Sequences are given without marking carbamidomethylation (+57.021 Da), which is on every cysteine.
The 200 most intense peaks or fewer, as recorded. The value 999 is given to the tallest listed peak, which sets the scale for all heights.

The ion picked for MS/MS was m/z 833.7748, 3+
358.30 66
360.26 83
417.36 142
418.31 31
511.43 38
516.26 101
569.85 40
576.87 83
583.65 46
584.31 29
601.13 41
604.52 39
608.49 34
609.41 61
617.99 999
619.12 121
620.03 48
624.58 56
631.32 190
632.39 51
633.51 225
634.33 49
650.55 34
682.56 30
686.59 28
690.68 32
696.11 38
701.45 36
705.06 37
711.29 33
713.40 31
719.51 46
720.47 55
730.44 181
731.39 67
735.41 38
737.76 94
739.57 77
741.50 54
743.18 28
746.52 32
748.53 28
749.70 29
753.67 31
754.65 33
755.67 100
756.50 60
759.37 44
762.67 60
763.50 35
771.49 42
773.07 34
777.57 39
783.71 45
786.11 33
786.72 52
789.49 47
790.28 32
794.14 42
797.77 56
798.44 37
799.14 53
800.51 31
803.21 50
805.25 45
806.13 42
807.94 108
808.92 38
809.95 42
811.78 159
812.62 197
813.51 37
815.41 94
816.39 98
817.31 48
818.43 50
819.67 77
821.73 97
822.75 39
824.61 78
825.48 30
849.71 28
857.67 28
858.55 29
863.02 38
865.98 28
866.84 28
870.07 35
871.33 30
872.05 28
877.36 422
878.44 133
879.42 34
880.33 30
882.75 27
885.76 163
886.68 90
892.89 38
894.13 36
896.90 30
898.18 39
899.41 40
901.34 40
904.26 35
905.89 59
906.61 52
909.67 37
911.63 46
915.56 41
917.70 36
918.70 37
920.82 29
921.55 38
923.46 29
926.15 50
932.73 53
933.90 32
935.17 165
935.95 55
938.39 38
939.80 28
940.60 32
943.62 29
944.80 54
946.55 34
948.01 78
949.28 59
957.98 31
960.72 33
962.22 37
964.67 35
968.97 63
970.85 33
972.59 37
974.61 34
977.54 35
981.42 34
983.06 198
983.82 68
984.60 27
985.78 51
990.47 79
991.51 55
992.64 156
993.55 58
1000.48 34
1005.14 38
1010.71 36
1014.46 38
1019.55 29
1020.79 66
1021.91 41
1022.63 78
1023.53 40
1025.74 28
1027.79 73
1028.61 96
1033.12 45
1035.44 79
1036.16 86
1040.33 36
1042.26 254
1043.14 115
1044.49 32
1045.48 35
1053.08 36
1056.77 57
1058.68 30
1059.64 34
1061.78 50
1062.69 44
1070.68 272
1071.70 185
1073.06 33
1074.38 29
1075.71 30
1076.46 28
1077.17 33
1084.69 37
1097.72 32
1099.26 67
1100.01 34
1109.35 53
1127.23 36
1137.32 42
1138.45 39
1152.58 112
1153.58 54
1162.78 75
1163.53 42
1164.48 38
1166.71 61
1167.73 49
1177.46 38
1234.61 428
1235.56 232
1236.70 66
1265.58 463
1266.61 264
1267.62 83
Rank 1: GIIEHMIDISGVPFLFVDVGGQR [confident]
Mods: none
Formula: C114H179N29O32S
Monoisotopic mass: 2498.2992 Da
Matched intensity: 39%
Cleavages seen: 8 of 22
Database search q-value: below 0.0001
Species: Magallana gigas
Precursor neutral mass: 2498.303 Da
Stretches of unproven order: G1-V12, P13-F14, G21-R23
Annotated peaks: 360.26 -> y3; 417.36 -> y4; 516.26 -> y5; 631.32 -> y6; 730.44 -> y7; 877.36 -> y8; 990.47 -> y9; 1234.61 -> y11; 617.99 -> y11++; 1265.58 -> b12; 633.51 -> b12++; 755.67 -> b14++; 811.78 -> b15++; 885.76 -> b16++; 935.17 -> b17++; 992.64 -> b18++; 1042.26 -> b19++; 1070.68 -> b20++; 418.31 -> y4 isotope; 632.39 -> y6 isotope; 731.39 -> y7 isotope; 878.44 -> y8 isotope; 991.51 -> y9 isotope; 1235.56 -> y11 isotope; 1266.61 -> b12 isotope

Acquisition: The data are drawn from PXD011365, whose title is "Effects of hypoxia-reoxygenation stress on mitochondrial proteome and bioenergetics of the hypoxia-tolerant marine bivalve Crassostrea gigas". Taxon: Magallana gigas. The sample: material: gill mitochondria; extract: phosphoprotein-enriched mitochondrial proteins. Peptides were generated by digestion with trypsin. MS2 resolution: low (0.5 m/z tolerance).